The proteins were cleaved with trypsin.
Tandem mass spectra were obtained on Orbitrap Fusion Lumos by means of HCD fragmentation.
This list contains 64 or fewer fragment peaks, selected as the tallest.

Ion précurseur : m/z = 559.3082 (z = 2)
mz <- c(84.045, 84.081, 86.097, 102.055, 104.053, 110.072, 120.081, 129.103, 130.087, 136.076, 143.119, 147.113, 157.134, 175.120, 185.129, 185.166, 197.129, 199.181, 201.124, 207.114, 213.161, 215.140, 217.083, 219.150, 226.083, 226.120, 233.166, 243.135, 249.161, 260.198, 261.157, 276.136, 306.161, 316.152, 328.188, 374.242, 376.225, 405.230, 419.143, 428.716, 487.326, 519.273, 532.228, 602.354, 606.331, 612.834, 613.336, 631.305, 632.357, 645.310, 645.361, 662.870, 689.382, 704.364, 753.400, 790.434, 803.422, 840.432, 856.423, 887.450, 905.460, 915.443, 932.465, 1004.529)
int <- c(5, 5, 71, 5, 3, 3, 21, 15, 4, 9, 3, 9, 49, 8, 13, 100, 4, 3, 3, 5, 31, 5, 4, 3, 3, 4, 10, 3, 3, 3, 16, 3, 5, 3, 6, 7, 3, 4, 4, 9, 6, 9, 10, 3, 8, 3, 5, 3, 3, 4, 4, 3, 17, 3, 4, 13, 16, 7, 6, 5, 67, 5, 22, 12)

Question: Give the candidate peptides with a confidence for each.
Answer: IVDTSDLINK [99%]

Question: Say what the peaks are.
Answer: a2+ 185.166, L/I immonium 86.097, y8+ 905.460, b2+ 213.161, y6+ 689.382, y2+ 261.157, y1-H2O+ 129.103, y7+ 790.434, y9+ 1004.529, y1+ 147.113, y3+ 374.242, b3+ 328.188, y4+ 487.326, y8-H2O+ 887.450, K-NH3 immonium 84.081, int. DTSD 419.143, int. DT 217.083, y1-NH3+ 130.087, y5+ 602.354, int. VDT 316.152